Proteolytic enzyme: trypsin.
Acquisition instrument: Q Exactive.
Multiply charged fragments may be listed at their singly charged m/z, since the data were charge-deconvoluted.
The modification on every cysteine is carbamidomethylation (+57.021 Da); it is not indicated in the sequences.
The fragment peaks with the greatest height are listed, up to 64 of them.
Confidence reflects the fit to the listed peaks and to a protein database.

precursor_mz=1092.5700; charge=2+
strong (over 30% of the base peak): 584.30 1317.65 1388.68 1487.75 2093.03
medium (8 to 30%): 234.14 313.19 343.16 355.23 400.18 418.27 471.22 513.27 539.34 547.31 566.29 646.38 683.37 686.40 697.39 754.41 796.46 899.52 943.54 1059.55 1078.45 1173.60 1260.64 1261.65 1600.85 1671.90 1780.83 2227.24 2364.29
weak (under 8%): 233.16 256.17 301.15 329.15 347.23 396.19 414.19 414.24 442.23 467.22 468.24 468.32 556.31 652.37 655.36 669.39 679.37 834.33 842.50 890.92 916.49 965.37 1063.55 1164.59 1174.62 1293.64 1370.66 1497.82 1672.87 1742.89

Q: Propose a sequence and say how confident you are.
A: IGGDVAALVAGSNCGPVVEALSK [99%]

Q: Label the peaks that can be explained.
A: 234.14 y2; 256.17 internal-AAL; 329.15 internal-GGDV; 343.16 b4; 347.23 y3; 355.23 internal-VAAL; 418.27 y4; 442.23 b5; 513.27 b6; 547.31 y5; 556.31 a7; 566.29 b7-H2O; 584.30 b7; 646.38 y6; 669.39 a8; 679.37 b8-H2O; 697.39 b8; 796.46 b9; 842.50 y8; 899.52 y9; 1059.55 y10; 1173.60 y11; 1260.64 y12; 1261.65 y12 M+1; 1317.65 y13; 1370.66 y14-H2O; 1388.68 y14; 1487.75 y15; 1600.85 y16; 1742.89 y18